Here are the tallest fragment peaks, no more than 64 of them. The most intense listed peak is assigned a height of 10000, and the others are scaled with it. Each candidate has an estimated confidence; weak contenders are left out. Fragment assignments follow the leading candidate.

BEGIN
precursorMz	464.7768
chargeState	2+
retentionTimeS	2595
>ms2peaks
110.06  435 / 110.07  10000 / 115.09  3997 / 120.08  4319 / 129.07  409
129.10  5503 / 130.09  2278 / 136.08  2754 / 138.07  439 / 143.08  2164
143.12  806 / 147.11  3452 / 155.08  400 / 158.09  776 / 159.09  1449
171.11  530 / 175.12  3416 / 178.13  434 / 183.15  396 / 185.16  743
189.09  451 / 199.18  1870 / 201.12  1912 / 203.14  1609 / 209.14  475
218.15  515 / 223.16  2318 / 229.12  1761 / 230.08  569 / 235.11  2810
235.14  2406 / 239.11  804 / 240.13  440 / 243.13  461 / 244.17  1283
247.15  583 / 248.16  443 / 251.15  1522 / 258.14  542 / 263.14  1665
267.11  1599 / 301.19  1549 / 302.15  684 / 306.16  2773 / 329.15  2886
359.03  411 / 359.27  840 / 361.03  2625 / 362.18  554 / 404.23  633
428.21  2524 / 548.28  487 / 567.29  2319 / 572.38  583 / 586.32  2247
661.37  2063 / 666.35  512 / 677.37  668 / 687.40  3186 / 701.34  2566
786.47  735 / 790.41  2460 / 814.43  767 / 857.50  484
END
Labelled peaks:
- 147.11: y1 +K
- 359.27: y3 +VI
- 572.38: y5 +NV
- 687.40: y6 +D
- 786.47: y7 +V
- 857.50: y8 +A
- 143.08: b2 +AA
- 129.10: y1-18
- 130.09: y1-17
- 115.09: a2
Proposed peptide: AAVDNVVIK
Confidence in the match: 0.99
Mods: none | Calculated monoisotopic mass: 927.5389 Da | Bond coverage: 6 of 8 | Species: Solanum lycopersicum | Precursor neutral mass: 927.539 Da | Residues the ladder does not order: N5-V6, V7-I8

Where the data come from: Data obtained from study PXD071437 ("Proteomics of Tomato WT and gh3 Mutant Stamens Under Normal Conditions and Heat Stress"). The specimen is from Solanum lycopersicum. Sample details: strain: Micro-Tom; material: stamens from 10 mm floral buds. Digestion protease: trypsin. Measured on Q Exactive.